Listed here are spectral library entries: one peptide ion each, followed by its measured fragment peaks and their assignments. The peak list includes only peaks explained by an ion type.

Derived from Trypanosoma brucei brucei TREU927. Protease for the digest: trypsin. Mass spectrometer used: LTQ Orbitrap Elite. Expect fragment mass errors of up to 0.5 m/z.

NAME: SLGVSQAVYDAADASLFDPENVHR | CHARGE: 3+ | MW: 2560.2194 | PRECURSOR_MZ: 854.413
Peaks
(258.16 40) "b3"
(329.27 81) "a4"
(357.25 39) "b4"
(625.37 55) "b7-H2O"
(742.59 37) "b8"
(751.39 195) "y6"
(752.36 57) "y6 isotope"
(829.22 94) "y15²⁺"
(866.30 47) "y7"
(910.67 306) "y16²⁺"
(960.15 317) "y17²⁺"
(995.77 362) "y18²⁺"
(1013.56 35) "y8"
(1059.75 177) "y19²⁺"
(1103.35 1000) "y20²⁺"
(1181.38 407) "y22²⁺"
//
P(correct): 99%